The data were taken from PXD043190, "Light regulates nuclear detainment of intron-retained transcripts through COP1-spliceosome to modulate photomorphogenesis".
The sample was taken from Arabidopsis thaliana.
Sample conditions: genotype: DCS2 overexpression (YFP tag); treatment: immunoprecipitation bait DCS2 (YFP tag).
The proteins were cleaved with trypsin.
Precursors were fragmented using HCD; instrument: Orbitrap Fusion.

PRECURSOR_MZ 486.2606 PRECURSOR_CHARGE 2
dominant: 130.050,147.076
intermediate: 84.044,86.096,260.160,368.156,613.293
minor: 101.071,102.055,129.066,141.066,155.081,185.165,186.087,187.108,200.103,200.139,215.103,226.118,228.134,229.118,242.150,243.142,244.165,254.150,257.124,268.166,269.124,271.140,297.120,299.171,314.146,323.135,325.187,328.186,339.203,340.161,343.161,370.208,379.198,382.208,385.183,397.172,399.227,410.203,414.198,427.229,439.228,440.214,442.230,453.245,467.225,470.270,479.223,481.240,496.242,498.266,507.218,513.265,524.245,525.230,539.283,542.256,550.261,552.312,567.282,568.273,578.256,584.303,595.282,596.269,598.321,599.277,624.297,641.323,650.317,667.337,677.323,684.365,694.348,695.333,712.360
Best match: AGAANLDVIQ - almost certain, 99%
Mods: none
Formula: C41H70N12O15
Monoisotopic mass: 970.5084 Da
Precursor error: -1.8 ppm
Matched intensity: 78%
Bonds covered: 8 of 9
Measured neutral mass: 970.507 Da
Specificity: one end was not made by the enzyme
Order not shown by the fragments: A1-G2
Peak labels: 84.044 = immonium Q-NH3; 86.096 = immonium L/I; 101.071 = a2; 129.066 = b2; 130.050 = y1-NH3; 147.076 = y1; 186.087 = AN internal; 187.108 = DV-CO internal; 200.103 = b3; 200.139 = NL-CO internal; 215.103 = DV internal; 228.134 = NL internal; 229.118 = LD internal; 242.150 = y2-H2O; 257.124 = AAN internal; 260.160 = y2; 271.140 = b4; 299.171 = ANL internal; 314.146 = GAAN internal; 328.186 = LDV internal; 343.161 = NLD internal; 368.156 = b5-NH3; 370.208 = AANL internal; 385.183 = b5; 414.198 = ANLD internal; 442.230 = NLDV internal; 470.270 = a6; 481.240 = b6-NH3; 498.266 = b6; 595.282 = b7-H2O; 596.269 = b7-NH3; 613.293 = b7; 684.365 = a8; 694.348 = b8-H2O; 695.333 = b8-NH3; 712.360 = b8